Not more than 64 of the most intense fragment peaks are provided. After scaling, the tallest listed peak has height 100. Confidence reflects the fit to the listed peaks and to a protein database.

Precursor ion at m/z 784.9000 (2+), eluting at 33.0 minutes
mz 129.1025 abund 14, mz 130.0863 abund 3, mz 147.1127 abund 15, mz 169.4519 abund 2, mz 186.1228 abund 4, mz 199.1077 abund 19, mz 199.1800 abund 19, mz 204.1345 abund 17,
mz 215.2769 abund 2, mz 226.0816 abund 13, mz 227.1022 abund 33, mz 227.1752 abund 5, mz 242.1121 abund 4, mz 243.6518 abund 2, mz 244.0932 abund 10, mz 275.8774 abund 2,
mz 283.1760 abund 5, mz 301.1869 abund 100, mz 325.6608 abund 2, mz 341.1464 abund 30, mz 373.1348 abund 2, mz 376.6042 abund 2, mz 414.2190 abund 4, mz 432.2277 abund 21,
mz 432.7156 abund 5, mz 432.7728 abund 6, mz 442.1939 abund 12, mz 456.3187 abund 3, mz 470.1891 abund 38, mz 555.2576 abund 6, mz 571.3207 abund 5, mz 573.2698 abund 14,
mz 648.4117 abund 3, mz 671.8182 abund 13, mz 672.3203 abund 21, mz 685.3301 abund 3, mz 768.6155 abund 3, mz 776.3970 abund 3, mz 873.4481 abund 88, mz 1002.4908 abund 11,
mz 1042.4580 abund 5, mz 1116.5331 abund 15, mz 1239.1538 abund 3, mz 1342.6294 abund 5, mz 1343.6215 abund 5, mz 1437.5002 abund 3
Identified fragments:
ion	m/z
y1 +K	147.1127
y2 +G	204.1345
y3 +P	301.1869
y4 +M	432.2277
y8	776.3970
y9 +P	873.4481
y10 +E	1002.4908
y11 +N	1116.5331
y13 +PE	1342.6294
y13^2	671.8182
b2 +IL	227.1752
y1-18	129.1025
y1-17	130.0863
y2-18	186.1228
y3-18	283.1760
y4-18	414.2190
a2	199.1800
internal PE-28	199.1077
internal EN-18	226.0816
internal PE	227.1022
internal PGS	242.1121
internal EN	244.0932
internal PEN	341.1464
internal ENE	373.1348
internal PENE	470.1891
internal PGSSIM	573.2698
y13^2 13C	672.3203
y13 13C	1343.6215
Rank 1: ILPENEPGSSIMPGK
Confidence: 0.99
Molecular formula: C68H113N17O23S
Precursor mass error: -3.9 ppm
Share of listed intensity explained: 88%
Backbone bonds with an ion: 9 of 14
Source protein: Fumarate hydratase, mitochondrial (FH, P07954)
Position in protein: 357-371
Observed mass: 1567.785 Da

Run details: Sample species: Homo sapiens. Fragmentation type: HCD.